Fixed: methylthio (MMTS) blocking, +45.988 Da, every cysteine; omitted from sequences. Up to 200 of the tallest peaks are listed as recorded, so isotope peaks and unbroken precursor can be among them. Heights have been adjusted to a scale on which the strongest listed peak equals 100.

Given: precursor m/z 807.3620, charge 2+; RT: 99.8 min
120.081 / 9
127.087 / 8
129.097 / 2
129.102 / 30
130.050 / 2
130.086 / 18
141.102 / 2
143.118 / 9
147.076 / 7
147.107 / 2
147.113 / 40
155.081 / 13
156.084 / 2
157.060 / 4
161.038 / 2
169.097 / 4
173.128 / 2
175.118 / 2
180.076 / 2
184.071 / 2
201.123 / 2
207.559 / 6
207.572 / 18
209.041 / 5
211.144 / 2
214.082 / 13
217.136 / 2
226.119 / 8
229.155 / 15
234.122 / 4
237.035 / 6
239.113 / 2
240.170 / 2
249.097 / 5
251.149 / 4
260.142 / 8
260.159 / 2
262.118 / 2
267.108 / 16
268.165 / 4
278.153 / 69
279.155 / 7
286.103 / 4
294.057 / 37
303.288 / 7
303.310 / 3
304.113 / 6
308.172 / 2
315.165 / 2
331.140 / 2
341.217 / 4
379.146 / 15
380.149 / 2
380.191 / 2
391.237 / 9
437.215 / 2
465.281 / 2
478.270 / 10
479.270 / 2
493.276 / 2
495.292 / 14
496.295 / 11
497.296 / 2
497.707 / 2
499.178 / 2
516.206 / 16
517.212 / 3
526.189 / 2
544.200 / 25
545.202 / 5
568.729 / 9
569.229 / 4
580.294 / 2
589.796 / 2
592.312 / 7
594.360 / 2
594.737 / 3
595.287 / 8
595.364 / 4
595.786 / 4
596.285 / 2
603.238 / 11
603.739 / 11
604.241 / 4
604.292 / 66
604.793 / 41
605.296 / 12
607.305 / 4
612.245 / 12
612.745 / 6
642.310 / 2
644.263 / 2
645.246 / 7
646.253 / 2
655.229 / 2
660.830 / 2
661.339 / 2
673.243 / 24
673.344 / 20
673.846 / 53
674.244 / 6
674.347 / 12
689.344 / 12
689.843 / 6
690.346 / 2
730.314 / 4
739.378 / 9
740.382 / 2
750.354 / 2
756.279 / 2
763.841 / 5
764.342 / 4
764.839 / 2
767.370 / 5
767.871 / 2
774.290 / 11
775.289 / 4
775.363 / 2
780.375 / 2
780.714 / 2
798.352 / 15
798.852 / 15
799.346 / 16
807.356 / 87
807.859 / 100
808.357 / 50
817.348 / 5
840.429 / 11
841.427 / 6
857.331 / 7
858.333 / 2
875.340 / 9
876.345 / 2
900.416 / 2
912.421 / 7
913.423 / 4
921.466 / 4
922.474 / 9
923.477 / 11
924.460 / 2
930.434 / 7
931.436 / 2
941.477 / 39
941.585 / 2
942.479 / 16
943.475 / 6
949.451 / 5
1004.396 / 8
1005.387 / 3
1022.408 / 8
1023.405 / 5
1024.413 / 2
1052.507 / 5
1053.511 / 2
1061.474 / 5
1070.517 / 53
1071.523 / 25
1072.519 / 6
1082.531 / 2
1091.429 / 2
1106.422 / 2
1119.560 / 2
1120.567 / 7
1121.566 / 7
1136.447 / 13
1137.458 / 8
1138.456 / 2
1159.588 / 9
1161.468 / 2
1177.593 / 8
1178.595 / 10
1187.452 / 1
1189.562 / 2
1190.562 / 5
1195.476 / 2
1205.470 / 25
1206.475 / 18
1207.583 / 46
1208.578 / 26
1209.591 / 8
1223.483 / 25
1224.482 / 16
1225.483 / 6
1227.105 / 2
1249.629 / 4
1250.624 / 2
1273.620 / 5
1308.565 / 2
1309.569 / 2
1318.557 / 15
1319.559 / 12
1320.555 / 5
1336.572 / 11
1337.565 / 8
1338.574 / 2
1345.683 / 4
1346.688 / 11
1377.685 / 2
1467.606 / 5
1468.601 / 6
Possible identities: {"SCGIHETTFNSIMK": "firm"}
Formula: C67H108N18O22S3 | Precursor error: +2.9 ppm | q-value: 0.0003
Identified fragments: precursor²⁺+i (807.859); precursor²⁺ (807.356); y2 (278.153); y10²⁺ (604.292); y9 (1070.517); precursor²⁺+2i (808.357); y10 (1207.583); y10²⁺+i (604.793); y1 (147.113); y8 (941.477); b3 (294.057); y1-H2O (129.102); y10+i (1208.578); b11 (1223.483); b11-H2O (1205.470); b5 (544.200); y9+i (1071.523); b6 (673.243); y1-NH3 (130.086); b11-H2O+i (1206.475); y8+i (942.479); b11+i (1224.482); a5 (516.206); internal HE (267.108); precursor-H2O²⁺+i (798.852); b12-H2O (1318.557); precursor-H2O²⁺ (798.352); b10 (1136.447); b12-H2O+i (1319.559); b11²⁺ (612.245); y10²⁺+2i (605.296); y12²⁺ (689.344); b11-H2O²⁺ (603.238); b12 (1336.572); y7 (840.429); b7 (774.290); b11-H2O²⁺+i (603.739); y4 (478.270); b8 (875.340); y3 (391.237); y6 (739.378); b10²⁺ (568.729); immonium F (120.081); b9-H2O (1004.396); y10+2i (1209.591); b10+i (1137.458); b9 (1022.408); y10-H2O²⁺ (595.287); b12+i (1337.565); y2-H2O (260.142); a6 (645.246); b8-H2O (857.331); y5 (592.312); y2+i (279.155); b13+i (1468.601); y8+2i (943.475); b2 (237.035); b11+2i (1225.483); b11²⁺+i (612.745); y12²⁺+i (689.843); y7+i (841.427); b6+i (674.244); y9+2i (1072.519); a2 (209.041); y9-H2O (1052.507); b12-H2O+2i (1320.555); b13 (1467.606); internal HE-H2O (249.097); b5+i (545.202); y13²⁺ (763.841); b9+i (1023.405); b11-H2O²⁺+2i (604.241); y10-H2O²⁺+i (595.786); y13²⁺+i (764.342); b10²⁺+i (569.229); internal IH (251.149); b7+i (775.289); internal FN-CO (234.122); a5+i (517.212); internal GIH (308.172); y11²⁺ (660.830); y6+i (740.382); internal HE-CO (239.113); internal SI-CO (173.128); b8+i (876.345); y12²⁺+2i (690.346); b10+2i (1138.456); b8-H2O+i (858.333); b7-H2O (756.279); a12+i (1309.569); internal NSI (315.165); b9+2i (1024.413); y10-H2O (1189.562); b5-H2O (526.189); internal SI (201.123); internal FN (262.118); y10-H2O²⁺+2i (596.285); a12 (1308.565); y9-H2O+i (1053.511); b6-H2O (655.229); internal GIHE (437.215); a6+i (646.253); internal IHE (380.191); y12 (1377.685); y13²⁺+2i (764.839); y4+i (479.270); b12+2i (1338.574)

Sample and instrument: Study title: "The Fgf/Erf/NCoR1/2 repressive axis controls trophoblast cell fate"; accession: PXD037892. Species of origin: Mus musculus. Experimental condition: strain: TSGFP trophoblast stem cell line; material: trophoblast stem cells; genotype: Tbl1x-3xFlag overexpression; treatment: PD0325901; dose: 3 µM; extract: anti-FLAG co-immunoprecipitation of nuclear extract, on-bead digest; method: Q Exactive HF. Protease for the digest: trypsin. Fragmentation = HCD.